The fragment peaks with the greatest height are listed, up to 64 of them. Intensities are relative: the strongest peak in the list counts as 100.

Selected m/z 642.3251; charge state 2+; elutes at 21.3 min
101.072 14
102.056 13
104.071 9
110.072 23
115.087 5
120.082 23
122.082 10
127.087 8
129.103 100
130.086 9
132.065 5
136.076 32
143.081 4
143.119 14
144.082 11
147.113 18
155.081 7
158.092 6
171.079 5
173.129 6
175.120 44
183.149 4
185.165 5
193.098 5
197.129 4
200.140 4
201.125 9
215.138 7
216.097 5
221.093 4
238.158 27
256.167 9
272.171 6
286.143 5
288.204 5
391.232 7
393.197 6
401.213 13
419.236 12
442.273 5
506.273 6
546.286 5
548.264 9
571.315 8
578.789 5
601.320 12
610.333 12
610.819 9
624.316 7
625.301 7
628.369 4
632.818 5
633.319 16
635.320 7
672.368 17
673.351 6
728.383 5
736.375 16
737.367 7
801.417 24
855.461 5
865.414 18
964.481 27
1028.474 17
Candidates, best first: {"[+27.9949]-VKYETELAM[+15.9949]R": "90%"}
PTMs: formylation on the N-terminus and oxidation on M9
Chemical formula: C55H90N14O19S
Cleavages seen: 8 of 9
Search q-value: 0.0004
Taxon: Homo sapiens
Measured neutral mass: 1282.636 Da
Assignments:
101.072 14 ?
102.056 13 E immonium
104.071 9 ?
110.072 23 ?
115.087 5 ?
120.082 23 ?
122.082 10 ?
127.087 8 ?
129.103 100 ?
130.086 9 ?
132.065 5 ?
136.076 32 Y immonium
143.081 4 ?
143.119 14 ?
144.082 11 ?
147.113 18 ?
155.081 7 ?
158.092 6 y1-NH3
171.079 5 ?
173.129 6 ?
175.120 44 y1
183.149 4 ?
185.165 5 ?
193.098 5 ?
197.129 4 ?
200.140 4 ?
201.125 9 ?
215.138 7 ?
216.097 5 ?
221.093 4 ?
238.158 27 b2-H2O
256.167 9 b2
272.171 6 ?
286.143 5 ?
288.204 5 ?
391.232 7 a3
393.197 6 y3
401.213 13 b3-H2O
419.236 12 b3
442.273 5 ?
506.273 6 y4
546.286 5 ?
548.264 9 b4
571.315 8 ?
578.789 5 y9 2+
601.320 12 ?
610.333 12 ?
610.819 9 ?
624.316 7 ?
625.301 7 ?
628.369 4 ?
632.818 5 ?
633.319 16 precursor-H2O 2+
635.320 7 y5
672.368 17 y6-CH4SO
673.351 6 ?
728.383 5 ?
736.375 16 y6
737.367 7 ?
801.417 24 y7-CH4SO
855.461 5 ?
865.414 18 y7
964.481 27 y8-CH4SO
1028.474 17 y8

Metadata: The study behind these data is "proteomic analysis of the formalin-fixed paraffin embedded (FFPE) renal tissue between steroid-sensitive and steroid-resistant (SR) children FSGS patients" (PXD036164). Species: Homo sapiens. FFPE sections deparaffinized (xylene, ethanol series), lysed/reduced/alkylated at 99°C, trypsin digested, C18 desalted; EASY-nLC 1200 C18 75 min gradient on Q Exactive HF-X, DDA, HCD. Sample details: material: kidney biopsy, formalin-fixed paraffin-embedded; clinical group: focal segmental glomerulosclerosis (children). Proteins were digested with trypsin. The spectra were recorded with HCD fragmentation.